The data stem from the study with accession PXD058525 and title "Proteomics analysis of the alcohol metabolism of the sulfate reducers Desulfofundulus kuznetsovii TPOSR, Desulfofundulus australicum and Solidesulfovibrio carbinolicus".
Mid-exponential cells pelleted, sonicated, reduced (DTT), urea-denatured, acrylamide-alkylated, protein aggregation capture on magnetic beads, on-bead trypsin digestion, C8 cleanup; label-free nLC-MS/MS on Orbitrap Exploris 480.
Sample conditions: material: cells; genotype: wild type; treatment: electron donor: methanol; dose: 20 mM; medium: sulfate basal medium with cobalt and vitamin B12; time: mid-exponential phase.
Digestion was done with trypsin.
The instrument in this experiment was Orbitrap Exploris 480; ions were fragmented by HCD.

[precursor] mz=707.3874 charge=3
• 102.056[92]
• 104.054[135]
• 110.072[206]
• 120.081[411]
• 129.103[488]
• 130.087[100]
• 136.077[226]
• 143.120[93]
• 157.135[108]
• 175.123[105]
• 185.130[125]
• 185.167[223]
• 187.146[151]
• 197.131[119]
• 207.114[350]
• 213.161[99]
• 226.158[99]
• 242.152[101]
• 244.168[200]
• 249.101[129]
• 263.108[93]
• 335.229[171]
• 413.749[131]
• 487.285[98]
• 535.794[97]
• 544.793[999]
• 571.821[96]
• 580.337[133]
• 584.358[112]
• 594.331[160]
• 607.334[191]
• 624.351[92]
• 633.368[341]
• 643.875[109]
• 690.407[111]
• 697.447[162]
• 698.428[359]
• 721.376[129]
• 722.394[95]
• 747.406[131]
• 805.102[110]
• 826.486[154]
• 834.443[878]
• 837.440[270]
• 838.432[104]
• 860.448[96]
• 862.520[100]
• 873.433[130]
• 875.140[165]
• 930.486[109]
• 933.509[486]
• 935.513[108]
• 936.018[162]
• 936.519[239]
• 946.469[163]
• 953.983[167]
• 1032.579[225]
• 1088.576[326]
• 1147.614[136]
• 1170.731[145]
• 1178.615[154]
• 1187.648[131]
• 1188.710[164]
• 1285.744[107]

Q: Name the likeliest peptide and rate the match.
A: KRGELIEFDVVSNPEFLK
Probability: 0.99
Also possible: n/a

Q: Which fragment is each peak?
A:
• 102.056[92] Imm-E
• 104.054[135] unknown
• 110.072[206] unknown
• 120.081[411] Imm-F
• 129.103[488] y1-H2O
• 130.087[100] y1-NH3
• 136.077[226] unknown
• 143.120[93] unknown
• 157.135[108] unknown
• 175.123[105] unknown
• 185.130[125] unknown
• 185.167[223] unknown
• 187.146[151] unknown
• 197.131[119] unknown
• 207.114[350] unknown
• 213.161[99] unknown
• 226.158[99] unknown
• 242.152[101] unknown
• 244.168[200] unknown
• 249.101[129] unknown
• 263.108[93] unknown
• 335.229[171] unknown
• 413.749[131] b7(2+)
• 487.285[98] b8(2+)
• 535.794[97] b9-H2O(2+)
• 544.793[999] b9(2+)
• 571.821[96] unknown
• 580.337[133] unknown
• 584.358[112] b5
• 594.331[160] b10(2+)
• 607.334[191] unknown
• 624.351[92] unknown
• 633.368[341] y5
• 643.875[109] b11(2+)
• 690.407[111] unknown
• 697.447[162] b6
• 698.428[359] unknown
• 721.376[129] unknown
• 722.394[95] unknown
• 747.406[131] y6
• 805.102[110] unknown
• 826.486[154] b7
• 834.443[878] y7
• 837.440[270] unknown
• 838.432[104] unknown
• 860.448[96] unknown
• 862.520[100] unknown
• 873.433[130] unknown
• 875.140[165] unknown
• 930.486[109] unknown
• 933.509[486] y8
• 935.513[108] unknown
• 936.018[162] unknown
• 936.519[239] unknown
• 946.469[163] unknown
• 953.983[167] unknown
• 1032.579[225] y9
• 1088.576[326] b9
• 1147.614[136] y10
• 1170.731[145] unknown
• 1178.615[154] unknown
• 1187.648[131] b10
• 1188.710[164] unknown
• 1285.744[107] unknown

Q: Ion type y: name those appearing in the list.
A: y5, y6, y7, y8, y9 and y10.

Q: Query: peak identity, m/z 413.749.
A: m/z: 413.749 | Ion: b7(2+) | Description: the first 7 residues (KRGELIE), charge 2+